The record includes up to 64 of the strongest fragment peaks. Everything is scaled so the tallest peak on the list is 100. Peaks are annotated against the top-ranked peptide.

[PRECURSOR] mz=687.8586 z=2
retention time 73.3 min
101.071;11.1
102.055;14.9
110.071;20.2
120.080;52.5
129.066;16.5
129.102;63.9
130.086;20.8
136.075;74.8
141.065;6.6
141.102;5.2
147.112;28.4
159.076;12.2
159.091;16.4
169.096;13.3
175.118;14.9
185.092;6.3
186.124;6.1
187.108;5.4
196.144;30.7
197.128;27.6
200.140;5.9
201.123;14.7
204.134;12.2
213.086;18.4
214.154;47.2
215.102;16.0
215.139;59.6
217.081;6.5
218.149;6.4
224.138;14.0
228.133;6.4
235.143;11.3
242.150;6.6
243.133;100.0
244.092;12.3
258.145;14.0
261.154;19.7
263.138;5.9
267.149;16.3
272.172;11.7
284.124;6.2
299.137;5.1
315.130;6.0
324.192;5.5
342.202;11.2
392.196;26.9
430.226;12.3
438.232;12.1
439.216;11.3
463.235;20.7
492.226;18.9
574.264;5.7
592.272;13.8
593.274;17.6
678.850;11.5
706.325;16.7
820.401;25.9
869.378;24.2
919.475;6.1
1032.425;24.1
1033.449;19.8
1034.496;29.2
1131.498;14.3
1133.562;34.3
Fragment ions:
101.07	a1
102.06	immonium E
129.10	y1-H2O
130.09	y1-NH3
147.11	y1
214.15	a2
224.14	b2-H2O
242.15	b2
258.15	y2-H2O
324.19	b3-NH3
438.23	b4-H2O
439.22	b4-NH3
492.23	y4
593.27	y5
678.85	precursor-H2O++
820.40	y7
919.48	y8
1034.50	y9
1133.56	y10
Assignment: QIVDVNLTSEEK
Assignment confidence: high, 99%
Molecular formula: C58H99N15O23 | Theoretical neutral mass: 1373.7038 Da | Error: -0.9 ppm | Bond coverage: 7 of 11 | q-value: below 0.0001 | Protein match: Transmembrane 9 superfamily member (MEDL_48624, A0A8S3TRA1) | Location: 162-173 | Neutral mass: 1373.703 Da | Order taken from the database: Q1-I2, N6-L7, S9-E11

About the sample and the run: Taxon: Mytilus edulis. Experimental condition: material: digestive gland mitochondria; extract: phosphoprotein enrichment; treatment: normoxic control. The protein sample was treated with trypsin for digestion. The instrument was Q Exactive.